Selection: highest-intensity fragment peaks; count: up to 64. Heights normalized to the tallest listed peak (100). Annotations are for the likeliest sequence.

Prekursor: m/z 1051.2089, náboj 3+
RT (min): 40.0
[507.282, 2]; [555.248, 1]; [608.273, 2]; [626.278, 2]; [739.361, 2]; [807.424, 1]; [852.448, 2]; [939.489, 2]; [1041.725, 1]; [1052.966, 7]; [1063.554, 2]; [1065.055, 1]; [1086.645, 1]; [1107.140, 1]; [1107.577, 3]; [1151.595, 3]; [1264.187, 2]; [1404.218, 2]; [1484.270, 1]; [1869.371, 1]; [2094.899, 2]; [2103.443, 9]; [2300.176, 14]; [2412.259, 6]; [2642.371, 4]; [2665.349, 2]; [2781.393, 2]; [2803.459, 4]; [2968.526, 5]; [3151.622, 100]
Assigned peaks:
* 1063.554 = y19^2
* 2300.176 = y21
* 1484.270 = y26^2
* 626.278 = b5
* 739.361 = b6
* 852.448 = b7
* 939.489 = b8
* 608.273 = b5-H2O
* 3151.622 = prec
ID: ALYYDLISSPDIHGTYKELLDTVTAPQK
Reliability: 0.60

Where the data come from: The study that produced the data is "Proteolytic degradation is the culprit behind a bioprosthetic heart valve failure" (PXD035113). Sample from Homo sapiens. For digestion, trypsin was used. Run on maXis.